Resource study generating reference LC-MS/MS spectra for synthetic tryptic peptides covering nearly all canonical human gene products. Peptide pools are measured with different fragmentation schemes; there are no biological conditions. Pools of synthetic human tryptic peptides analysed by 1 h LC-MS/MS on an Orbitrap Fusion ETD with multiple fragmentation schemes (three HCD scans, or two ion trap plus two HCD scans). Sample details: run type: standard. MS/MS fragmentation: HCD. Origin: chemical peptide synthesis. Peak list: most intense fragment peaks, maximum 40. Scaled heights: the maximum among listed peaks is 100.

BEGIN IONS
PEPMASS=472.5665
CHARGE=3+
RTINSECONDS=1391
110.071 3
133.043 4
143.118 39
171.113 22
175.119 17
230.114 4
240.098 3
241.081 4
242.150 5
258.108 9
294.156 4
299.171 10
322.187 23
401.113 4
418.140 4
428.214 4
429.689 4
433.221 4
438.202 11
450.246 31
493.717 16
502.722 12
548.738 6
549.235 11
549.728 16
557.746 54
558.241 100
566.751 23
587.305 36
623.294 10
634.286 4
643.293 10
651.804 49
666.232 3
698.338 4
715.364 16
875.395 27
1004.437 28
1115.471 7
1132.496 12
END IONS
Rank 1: IGIQEC[+57.0215]QHQFR (prob. 0.99)
Precursor error: +0.1 ppm
Precursor neutral mass: 1414.678 Da
Peak assignments:
y8-NH3++	558.241
y8-H2O++	557.746
y10++	651.804
a2	143.118
y4	587.305
y3	450.246
y7	1004.437
y6	875.395
y8++	566.751
y2	322.187
b2	171.113
y1	175.119
y7-H2O++	493.717
y5	715.364
y7++	502.722
y8	1132.496
y6++	438.202
y10-NH3++	643.293
internal GIQ	299.171
y9++	623.294
internal QE	258.108
y8-NH3	1115.471
internal IQ	242.150
y4++	294.156
internal QEC[+57.0215]	418.140
internal GIQE	428.214
y5-NH3	698.338
internal QE-CO	230.114
imm C(cam)	133.043
y6-NH3++	429.689
y3-NH3	433.221
internal QE-H2O	240.098
imm H	110.071